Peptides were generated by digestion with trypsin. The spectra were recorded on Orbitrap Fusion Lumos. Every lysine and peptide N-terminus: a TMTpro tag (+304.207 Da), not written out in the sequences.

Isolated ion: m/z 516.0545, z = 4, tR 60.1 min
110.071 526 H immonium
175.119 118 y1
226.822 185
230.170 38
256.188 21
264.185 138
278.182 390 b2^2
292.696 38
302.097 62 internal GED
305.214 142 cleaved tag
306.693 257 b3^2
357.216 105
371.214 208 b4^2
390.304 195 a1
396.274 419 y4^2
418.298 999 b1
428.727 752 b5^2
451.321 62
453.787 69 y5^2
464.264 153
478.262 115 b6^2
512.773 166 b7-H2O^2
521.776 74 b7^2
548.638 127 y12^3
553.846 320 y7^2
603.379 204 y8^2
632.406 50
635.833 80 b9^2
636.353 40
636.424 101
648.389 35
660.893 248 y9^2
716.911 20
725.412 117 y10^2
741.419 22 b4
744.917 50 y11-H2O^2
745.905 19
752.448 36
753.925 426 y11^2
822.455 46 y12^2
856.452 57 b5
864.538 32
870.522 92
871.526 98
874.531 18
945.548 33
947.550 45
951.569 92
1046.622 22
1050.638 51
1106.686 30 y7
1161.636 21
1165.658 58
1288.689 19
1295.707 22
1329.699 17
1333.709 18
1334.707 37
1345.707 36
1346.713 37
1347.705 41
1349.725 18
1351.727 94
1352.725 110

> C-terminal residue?
Arginine, symbol R.

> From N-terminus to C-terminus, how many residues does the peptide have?
Residue count: 13.

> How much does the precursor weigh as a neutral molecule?
With 1.00728 as the proton mass, (m/z − 1.00728) × 4 = 2060.189 Da.

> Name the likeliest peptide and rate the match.
LHGEDVSLDALKR
Confidence in the match: firm, 99%

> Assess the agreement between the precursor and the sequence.
m/z calculated: 516.0542. Resulting error: +0.7 ppm.

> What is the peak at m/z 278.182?
m/z 278.182 corresponds to b2^2, i.e. the first 2 residues (LH), charge 2+.

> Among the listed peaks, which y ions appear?
y1, y4, y5, y7, y8, y9, y10, y11 and y12.